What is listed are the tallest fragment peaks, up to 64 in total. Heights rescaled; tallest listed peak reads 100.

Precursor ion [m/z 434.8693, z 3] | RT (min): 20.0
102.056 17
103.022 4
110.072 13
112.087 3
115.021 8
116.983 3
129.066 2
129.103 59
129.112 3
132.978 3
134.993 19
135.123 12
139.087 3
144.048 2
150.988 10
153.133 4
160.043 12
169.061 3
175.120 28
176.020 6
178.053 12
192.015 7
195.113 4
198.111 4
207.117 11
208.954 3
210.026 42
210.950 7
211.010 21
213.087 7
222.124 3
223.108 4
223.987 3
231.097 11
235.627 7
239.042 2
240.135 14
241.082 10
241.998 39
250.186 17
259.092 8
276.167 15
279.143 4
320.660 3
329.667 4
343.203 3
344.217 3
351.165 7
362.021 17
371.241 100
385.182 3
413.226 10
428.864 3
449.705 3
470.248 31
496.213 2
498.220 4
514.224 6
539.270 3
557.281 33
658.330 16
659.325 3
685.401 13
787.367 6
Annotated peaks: y1 +R at 175.120 | y2 +T at 276.167 | y3 +H at 413.226 | y3^2 at 207.117 | y4 +G at 470.248 | y4^2 at 235.627 | y5 +S at 557.281 | y5^2 at 279.143 | y6 +T at 658.330 | y6^2 at 329.667 | y7 +E at 787.367 | b9^2 at 514.224 | y3-18^2 at 198.111 | y5-18 at 539.270 | y6-18^2 at 320.660 | y7-18^2 at 385.182 | y8-18^2 at 449.705 | b2-18 at 240.135 | b4-18 at 498.220 | a1 at 102.056 | p-18^3 at 428.864 | immonium H at 110.072 | immonium R-17 at 112.087 | immonium R at 129.112
Best hit: EKEEETSGHTR (98%)
Theoretical neutral mass: 1301.5848 Da | Precursor mass error: +1.0 ppm | Intensity explained: 33% | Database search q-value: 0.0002 | Source protein: DNA mismatch repair protein Msh6 (Msh6, P54276) | Protein's organism: Mus musculus | Residues whose order the peaks leave open: E1-E4

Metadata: Sample species: Mus musculus. Conditions of this sample: material: embryonic stem cells; silac mix: Tet1 FLAG IP (light) vs empty vector IP (heavy). Digest: trypsin. Data were collected with HCD fragmentation on LTQ Orbitrap Velos.